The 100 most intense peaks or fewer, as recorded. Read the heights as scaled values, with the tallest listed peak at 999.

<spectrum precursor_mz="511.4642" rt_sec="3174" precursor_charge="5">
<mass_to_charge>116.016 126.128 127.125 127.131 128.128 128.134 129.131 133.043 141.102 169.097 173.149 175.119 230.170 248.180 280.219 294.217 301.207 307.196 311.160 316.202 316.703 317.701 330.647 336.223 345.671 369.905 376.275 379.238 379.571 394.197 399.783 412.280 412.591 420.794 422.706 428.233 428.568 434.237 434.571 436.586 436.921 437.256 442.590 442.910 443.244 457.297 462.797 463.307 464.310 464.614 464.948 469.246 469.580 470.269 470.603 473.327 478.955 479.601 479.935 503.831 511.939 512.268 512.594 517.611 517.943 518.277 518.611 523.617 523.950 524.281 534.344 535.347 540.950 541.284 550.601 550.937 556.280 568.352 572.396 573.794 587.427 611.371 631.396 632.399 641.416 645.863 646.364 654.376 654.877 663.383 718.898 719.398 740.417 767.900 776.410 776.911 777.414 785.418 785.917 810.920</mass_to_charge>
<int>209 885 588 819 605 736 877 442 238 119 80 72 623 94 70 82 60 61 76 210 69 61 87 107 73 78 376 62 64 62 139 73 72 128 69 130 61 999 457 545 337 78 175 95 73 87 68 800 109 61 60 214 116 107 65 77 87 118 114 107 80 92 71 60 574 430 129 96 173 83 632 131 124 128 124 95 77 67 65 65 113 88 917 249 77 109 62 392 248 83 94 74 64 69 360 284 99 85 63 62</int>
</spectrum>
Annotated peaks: 631.40 (y4) | 126.13 (reporter) | 129.13 (reporter) | 127.13 (reporter) | 463.31 (y2) | 128.13 (reporter) | 534.34 (y3) | 230.17 (cleaved tag) | 128.13 (reporter) | 127.13 (reporter) | 133.04 (imm. C(cam)) | 654.38 (b8-H3PO4²⁺) | 376.28 (y1) | 776.41 (b10-H3PO4²⁺) | 776.91 (b10-H3PO4²⁺+i) | 632.40 (y4+i) | 654.88 (b8-H3PO4²⁺+i) | 469.25 (b8³⁺) | 316.20 (y4²⁺) | 535.35 (y3+i) | 420.79 (b3²⁺) | 550.60 (b10³⁺) | 469.58 (b8³⁺+i) | 587.43 (b1) | 464.31 (y2+i) | 503.83 (b5-H3PO4²⁺) | 777.41 (b10-H3PO4²⁺+2i) | 550.94 (b10³⁺+i) | 718.90 (b9-H3PO4²⁺) | 294.22 (b1²⁺) | 719.40 (b9-H3PO4²⁺+i) | 412.28 (b3-NH3²⁺) | 316.70 (y4²⁺+i) | 568.35 (b6-H3PO4²⁺) | 307.20 (y4-H2O²⁺)
Candidates, best first:
1. (tmt)-K(tmt)PRPS(ph)EGDEDC(cam)LPASK(tmt): very high, 99%
PTMs: a TMT 6/10/11-plex tag on the N-terminus, a TMT 6/10/11-plex tag on K1, phosphorylation on S5, carbamidomethylation on C11 and a TMT 6/10/11-plex tag on K16
Chemical formula: C97[13C]12H181N25[15N]3O37PS
Calculated mass: 2552.2914 Da
Mass error: -2.7 ppm
Matched intensity: 58%
Cleavages seen: 8 of 15
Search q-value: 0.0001
Source protein: Ribonuclease P protein subunit p30 (RPP30, P78346)
Location: 247-262
Taxon: Homo sapiens
Neutral mass: 2552.285 Da
Residues whose order the peaks leave open: P2-R3, P4-D8, E9-D10, C11-L12

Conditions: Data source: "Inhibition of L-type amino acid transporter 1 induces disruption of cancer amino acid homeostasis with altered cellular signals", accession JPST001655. The specimen is from Homo sapiens. Experimental condition: material: biliary tract cancer cells; strain: KKU-100; time: 15 min; extract: Fe(III)-IMAC phosphopeptide enrichment. The digesting enzyme was trypsin. The instrument was Q Exactive.